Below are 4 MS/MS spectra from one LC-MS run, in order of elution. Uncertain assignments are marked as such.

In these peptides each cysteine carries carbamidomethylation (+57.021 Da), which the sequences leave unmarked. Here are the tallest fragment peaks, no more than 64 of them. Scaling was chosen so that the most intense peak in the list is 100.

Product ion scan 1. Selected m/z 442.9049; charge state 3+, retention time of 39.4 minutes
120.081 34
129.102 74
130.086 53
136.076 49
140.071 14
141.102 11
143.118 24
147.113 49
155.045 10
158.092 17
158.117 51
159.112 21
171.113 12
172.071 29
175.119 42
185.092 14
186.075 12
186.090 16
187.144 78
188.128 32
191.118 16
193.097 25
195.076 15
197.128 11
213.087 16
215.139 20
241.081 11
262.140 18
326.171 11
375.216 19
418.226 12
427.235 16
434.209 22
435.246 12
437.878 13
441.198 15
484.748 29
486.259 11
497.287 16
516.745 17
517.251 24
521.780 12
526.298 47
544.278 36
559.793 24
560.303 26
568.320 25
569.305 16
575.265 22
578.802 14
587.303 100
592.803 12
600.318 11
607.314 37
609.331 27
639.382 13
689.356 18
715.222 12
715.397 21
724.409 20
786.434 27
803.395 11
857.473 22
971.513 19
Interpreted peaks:
- y1, 147.113
- y2, 262.140
- y5, 587.303
- y6, 715.397
- y7, 786.434
- y8, 857.473
- y9, 971.513
- y9++, 486.259
- y10++, 521.780
- y11++, 578.802
- y12++, 607.314
- b2, 171.113
- y1-H2O, 129.102
- y1-NH3, 130.086
- a2, 143.118
- internal-PDL, 326.171
- internal-PDLD, 441.198
Call: IGNANAAKPDLDK
Assignment confidence: 99%
Alternatives: nothing close
Modified residues: none | Measured neutral mass: 1325.693 Da

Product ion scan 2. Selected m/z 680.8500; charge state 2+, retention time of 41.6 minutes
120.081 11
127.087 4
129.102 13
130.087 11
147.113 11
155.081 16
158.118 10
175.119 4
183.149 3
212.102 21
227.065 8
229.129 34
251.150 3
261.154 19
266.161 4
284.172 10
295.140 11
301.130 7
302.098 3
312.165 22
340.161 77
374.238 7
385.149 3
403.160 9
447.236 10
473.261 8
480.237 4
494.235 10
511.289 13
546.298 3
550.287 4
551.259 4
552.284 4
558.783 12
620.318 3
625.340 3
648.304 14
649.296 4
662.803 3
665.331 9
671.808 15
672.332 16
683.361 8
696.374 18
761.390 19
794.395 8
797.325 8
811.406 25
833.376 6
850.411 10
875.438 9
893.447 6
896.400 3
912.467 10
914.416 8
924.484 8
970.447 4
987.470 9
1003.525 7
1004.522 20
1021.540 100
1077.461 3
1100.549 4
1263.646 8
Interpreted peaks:
- y1, 147.113
- y2, 261.154
- y3, 374.238
- y4, 511.289
- y5, 625.340
- y6, 696.374
- y7, 811.406
- y8, 924.484
- y9, 1021.540
- y12, 1263.646
- b2, 155.081
- b3, 212.102
- b4, 340.161
- b7, 665.331
- b9, 850.411
- b10, 987.470
- b10++, 494.235
- b11, 1100.549
- y1-H2O, 129.102
- y1-NH3, 130.087
- y9-H2O, 1003.525
- y9-NH3, 1004.522
- b7-NH3, 648.304
- b9-NH3, 833.376
- b10-NH3, 970.447
- a2, 127.087
- a4, 312.165
- prec-NH3++, 672.332
- internal-HL, 251.150
Call: PGGQPIDANHLNK
Assignment confidence: 99%
Alternatives: nothing close
Modified residues: none | Measured neutral mass: 1359.685 Da

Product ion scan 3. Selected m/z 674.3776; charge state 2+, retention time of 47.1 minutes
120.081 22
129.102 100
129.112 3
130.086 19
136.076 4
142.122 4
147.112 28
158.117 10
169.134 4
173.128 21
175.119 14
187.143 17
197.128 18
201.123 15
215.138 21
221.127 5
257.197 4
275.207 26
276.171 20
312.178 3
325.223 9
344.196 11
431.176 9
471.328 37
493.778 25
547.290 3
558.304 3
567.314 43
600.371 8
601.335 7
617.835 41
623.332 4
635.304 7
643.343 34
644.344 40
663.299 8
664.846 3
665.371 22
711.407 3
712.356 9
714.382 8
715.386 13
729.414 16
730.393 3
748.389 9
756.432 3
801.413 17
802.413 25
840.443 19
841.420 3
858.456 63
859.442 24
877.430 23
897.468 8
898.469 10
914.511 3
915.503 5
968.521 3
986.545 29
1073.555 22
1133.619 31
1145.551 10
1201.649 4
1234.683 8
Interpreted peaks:
- y1, 147.112
- y2, 275.207
- y4, 471.328
- y5, 600.371
- y6, 729.414
- y7, 858.456
- y8, 986.545
- y8++, 493.778
- y9, 1133.619
- y9++, 567.314
- y10++, 617.835
- b2, 215.138
- b6, 748.389
- b7, 877.430
- b9, 1073.555
- b10, 1201.649
- y1-H2O, 129.102
- y1-NH3, 130.086
- y2-H2O, 257.197
- y6-H2O, 711.407
- y7-H2O, 840.443
- y7-NH3, 841.420
- y9-H2O++, 558.304
- b2-H2O, 197.128
- b3-H2O, 344.196
- a2, 187.143
- prec-H2O++, 665.371
- internal-FK, 276.171
- internal-PVK, 325.223
- imm F, 120.081
Call: ITFKEEEPVKK
Assignment confidence: 99%
Alternatives: nothing close
Modified residues: none | Measured neutral mass: 1346.741 Da
Further peaks fit a co-eluting peptide: SLDDLSAPPHHR (2+, m/z 672.83): y1 175.119, b2 201.123, y2 312.178, b4 431.176, y5 643.343, y6 714.382, y7 801.413

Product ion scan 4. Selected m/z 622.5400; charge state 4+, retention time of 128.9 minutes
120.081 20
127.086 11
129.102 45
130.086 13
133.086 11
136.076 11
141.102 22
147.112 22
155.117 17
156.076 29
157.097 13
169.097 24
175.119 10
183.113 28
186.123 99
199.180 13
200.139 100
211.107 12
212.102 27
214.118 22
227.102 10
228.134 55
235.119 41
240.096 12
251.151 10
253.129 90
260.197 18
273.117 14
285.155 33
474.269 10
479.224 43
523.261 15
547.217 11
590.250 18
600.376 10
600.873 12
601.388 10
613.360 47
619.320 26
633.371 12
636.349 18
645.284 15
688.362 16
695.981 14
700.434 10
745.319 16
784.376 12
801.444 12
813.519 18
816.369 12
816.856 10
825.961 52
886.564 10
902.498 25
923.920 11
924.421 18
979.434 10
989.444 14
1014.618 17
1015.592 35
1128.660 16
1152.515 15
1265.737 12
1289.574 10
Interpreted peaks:
- y1, 156.076
- y2, 253.129
- y4, 479.224
- y6, 745.319
- y8, 989.444
- y9, 1152.515
- y10, 1289.574
- y10++, 645.284
- y13++, 816.369
- y15++, 923.920
- b2, 228.134
- b3, 285.155
- y2-H2O, 235.119
- y5-H2O, 590.250
- y16-NH3++, 979.434
- b2-NH3, 211.107
- a2, 200.139
- internal-SQG, 273.117
- imm Y, 136.076
- y15++ isotope, 924.421
Call: NLGVQ[+0.9840]QSQGWVHYMIHEPEPH
Assignment confidence: 40%
Alternatives: NLGVQQ[+0.9840]SQGWVHYMIHEPEPH (40%); NLGVQQSQ[+0.9840]GWVHYMIHEPEPH (15%)
The doubt is over which residue is modified.
Measured neutral mass: 2486.131 Da
Further peaks fit a co-eluting peptide: NVSGQIHLITLANNELK (3+, m/z 622.01): y1 147.112, b2 214.118, y2 260.197, y6 688.362, y7 801.444, y8 902.498, y10 1128.660

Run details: Derived from Homo sapiens. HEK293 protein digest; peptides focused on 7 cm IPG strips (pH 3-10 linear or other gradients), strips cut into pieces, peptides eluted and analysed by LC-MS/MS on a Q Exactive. Recorded for this sample: run type: fraction series; strain: HEK293; material: cells; dose: 250 µg peptide; fraction: 05. Method used for fragmentation: HCD.